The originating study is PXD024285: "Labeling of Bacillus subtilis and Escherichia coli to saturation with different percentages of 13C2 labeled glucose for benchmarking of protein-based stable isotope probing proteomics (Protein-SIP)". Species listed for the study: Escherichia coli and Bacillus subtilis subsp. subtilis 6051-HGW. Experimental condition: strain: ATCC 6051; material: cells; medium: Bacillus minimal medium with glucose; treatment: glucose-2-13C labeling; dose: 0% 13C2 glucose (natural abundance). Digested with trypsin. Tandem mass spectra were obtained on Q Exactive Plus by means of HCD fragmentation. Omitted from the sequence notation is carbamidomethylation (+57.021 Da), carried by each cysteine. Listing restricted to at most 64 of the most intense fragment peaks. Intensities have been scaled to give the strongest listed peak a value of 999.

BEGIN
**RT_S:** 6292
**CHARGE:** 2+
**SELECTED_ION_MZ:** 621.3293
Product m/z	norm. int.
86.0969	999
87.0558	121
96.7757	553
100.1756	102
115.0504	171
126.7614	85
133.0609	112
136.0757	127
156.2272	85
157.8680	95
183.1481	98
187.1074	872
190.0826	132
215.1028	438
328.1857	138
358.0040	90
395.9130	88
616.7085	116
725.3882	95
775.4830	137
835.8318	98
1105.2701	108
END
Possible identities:
1) DVIEIVHFVGGG (0.90)
Elemental formula: C57H88N14O17
Precursor mass error: -0.9 ppm
Matched intensity: 59%
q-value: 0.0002
Protein: Sulfur carrier protein ThiS (thiS, O31617)
Measured neutral mass: 1240.644 Da
Order taken from the database: D1-V2, E4-V9
Marked peaks:
y2	133.0609
y3	190.0826
b2	215.1028
b3	328.1857
y2-H2O	115.0504
a2	187.1074
imm(L/I)	86.0969